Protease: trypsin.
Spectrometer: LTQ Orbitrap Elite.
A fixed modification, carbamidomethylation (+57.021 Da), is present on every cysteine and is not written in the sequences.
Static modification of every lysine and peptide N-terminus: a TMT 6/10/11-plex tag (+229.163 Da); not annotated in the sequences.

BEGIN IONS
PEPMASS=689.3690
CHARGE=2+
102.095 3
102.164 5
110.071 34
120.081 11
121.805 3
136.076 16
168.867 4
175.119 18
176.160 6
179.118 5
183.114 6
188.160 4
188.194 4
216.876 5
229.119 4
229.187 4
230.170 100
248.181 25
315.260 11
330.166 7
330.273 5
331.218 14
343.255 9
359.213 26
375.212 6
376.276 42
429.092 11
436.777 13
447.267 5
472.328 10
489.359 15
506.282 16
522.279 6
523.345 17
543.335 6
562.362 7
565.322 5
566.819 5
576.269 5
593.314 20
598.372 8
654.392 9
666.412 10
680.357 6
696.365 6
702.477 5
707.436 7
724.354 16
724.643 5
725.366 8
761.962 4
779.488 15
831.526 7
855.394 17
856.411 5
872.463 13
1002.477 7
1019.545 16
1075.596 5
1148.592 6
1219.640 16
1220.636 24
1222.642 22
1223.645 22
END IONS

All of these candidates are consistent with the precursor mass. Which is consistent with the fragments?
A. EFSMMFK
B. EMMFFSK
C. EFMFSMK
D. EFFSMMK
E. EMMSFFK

Candidate A. b and y ions matched to peaks: 9 for A, 4 for B, 6 for C, 6 for D and 6 for E.

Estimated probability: 99%
Assignments:
120.081 → F immonium
230.170 → cleaved tag
331.218 → a1+
359.213 → b1+
376.276 → y1+
506.282 → b2+
523.345 → y2+
565.322 → a3+
593.314 → b3+
654.392 → y3+
680.357 → parent-H2O++
724.354 → b4+
855.394 → b5+
872.463 → y5+